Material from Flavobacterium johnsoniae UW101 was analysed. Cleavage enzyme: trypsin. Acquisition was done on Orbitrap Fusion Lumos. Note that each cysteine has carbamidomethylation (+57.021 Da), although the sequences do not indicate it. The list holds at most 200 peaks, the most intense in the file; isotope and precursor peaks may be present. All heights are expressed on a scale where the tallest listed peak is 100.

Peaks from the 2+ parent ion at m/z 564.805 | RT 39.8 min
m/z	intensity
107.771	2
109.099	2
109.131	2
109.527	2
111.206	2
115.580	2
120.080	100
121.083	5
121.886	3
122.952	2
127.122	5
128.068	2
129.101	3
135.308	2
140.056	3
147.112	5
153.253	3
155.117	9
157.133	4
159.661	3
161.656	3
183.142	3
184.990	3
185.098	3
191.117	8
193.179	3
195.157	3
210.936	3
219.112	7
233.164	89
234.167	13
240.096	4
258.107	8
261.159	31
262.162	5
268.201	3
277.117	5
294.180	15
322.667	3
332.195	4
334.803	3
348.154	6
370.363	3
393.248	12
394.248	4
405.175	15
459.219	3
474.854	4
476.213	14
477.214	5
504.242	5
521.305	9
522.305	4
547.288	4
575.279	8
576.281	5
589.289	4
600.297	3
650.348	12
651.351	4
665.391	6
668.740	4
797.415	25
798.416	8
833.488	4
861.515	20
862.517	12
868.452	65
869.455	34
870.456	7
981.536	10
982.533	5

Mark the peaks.
y1+ +K = 147.112 | y2+ +F = 294.180 | y3+ +V = 393.248 | y4+ +Q = 521.305 | y5+ +E = 650.348 | y6+ +F = 797.415 | y7+ +A = 868.452 | y8+ +L = 981.536 | b2+ +FL = 261.159 | b3+ +A = 332.195 | y1-H2O+ = 129.101 | a2+ = 233.164 | int(AF-CO) = 191.117 | int(AF) = 219.112 | int(EQ-H2O) = 240.096 | int(EQ) = 258.107 | int(FE) = 277.117 | int(AFE) = 348.154 | int(FEQ) = 405.175 | int(AFEQ) = 476.213 | int(FEQV) = 504.242 | immonium F = 120.080 | immonium F 13C = 121.083 | a2+ 13C = 234.167 | b2+ 13C = 262.162 | y3+ 13C = 394.248 | int(AFEQ) 13C = 477.214 | y4+ 13C = 522.305 | y5+ 13C = 651.351 | y6+ 13C = 798.416 | y7+ 13C = 869.455 | y7+ 13C2 = 870.456 | y8+ 13C = 982.533

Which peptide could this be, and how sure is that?
FLAFEQVFK
How sure: 99%
Also possible: none in contention

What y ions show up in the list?
y1, y2, y3, y4, y5, y6, y7 and y8.

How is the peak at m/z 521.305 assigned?
That's y4+ at m/z 521.305, in other words the last 4 residues (QVFK), charge 1+.

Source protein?
Glutamate dehydrogenase (Fjoh_0708, A5FM33), residues 106 to 114.

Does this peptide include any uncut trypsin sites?
No missed sites.